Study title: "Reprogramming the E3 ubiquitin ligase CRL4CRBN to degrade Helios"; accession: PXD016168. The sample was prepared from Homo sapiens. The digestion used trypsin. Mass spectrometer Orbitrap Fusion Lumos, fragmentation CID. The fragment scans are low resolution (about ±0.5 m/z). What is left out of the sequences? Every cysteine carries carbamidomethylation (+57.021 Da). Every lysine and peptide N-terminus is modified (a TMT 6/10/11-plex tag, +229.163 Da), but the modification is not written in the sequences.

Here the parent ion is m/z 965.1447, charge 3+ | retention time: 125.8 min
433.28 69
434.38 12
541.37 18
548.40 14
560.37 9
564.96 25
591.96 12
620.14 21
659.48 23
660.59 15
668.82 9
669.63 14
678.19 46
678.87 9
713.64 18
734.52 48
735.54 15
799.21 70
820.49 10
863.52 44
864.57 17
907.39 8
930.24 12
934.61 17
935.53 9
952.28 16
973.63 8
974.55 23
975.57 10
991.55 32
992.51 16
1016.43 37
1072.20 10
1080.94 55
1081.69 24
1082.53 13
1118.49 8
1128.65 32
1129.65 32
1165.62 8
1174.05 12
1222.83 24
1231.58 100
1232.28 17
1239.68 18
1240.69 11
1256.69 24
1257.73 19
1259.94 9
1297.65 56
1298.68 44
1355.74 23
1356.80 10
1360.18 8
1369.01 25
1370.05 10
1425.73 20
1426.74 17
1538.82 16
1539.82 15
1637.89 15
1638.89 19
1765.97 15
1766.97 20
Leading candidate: TQTVCN(+0.98)FTDGALVQHQEWDGK (prob. 0.80); alternatively TQ(+0.98)TVCNFTDGALVQHQEWDGK (prob. 0.15)
The site of the modification is ambiguous.
Fragment annotation (first sequence):
433.28 69 y2
434.38 12 y2 isotope
541.37 18 ?
548.40 14 y3
560.37 9 b3
564.96 25 y7^2
591.96 12 b8^2
620.14 21 ?
659.48 23 b4
660.59 15 ?
668.82 9 ?
669.63 14 ?
678.19 46 b10^2
678.87 9 ?
713.64 18 b11^2
734.52 48 y4
735.54 15 y4 isotope
799.21 70 y12^2
820.49 10 ?
863.52 44 y5
864.57 17 y5 isotope
907.39 8 y14^2
930.24 12 ?
934.61 17 b6
935.53 9 b6 isotope
952.28 16 b15^2
973.63 8 y6-18
974.55 23 y6-17
975.57 10 y6-17 isotope
991.55 32 y6
992.51 16 y6 isotope
1016.43 37 b16^2
1072.20 10 ?
1080.94 55 b17^2
1081.69 24 b7
1082.53 13 b7 isotope
1118.49 8 y17^2
1128.65 32 y7
1129.65 32 ?
1165.62 8 b8-17
1174.05 12 b18^2
1222.83 24 ?
1231.58 100 ?
1232.28 17 ?
1239.68 18 y8-17
1240.69 11 y8-17 isotope
1256.69 24 y8
1257.73 19 y8 isotope
1259.94 9 b20^2
1297.65 56 b9
1298.68 44 b9 isotope
1355.74 23 y9
1356.80 10 y9 isotope
1360.18 8 ?
1369.01 25 ?
1370.05 10 ?
1425.73 20 b11
1426.74 17 b11 isotope
1538.82 16 b12
1539.82 15 ?
1637.89 15 b13
1638.89 19 b13 isotope
1765.97 15 b14
1766.97 20 b14 isotope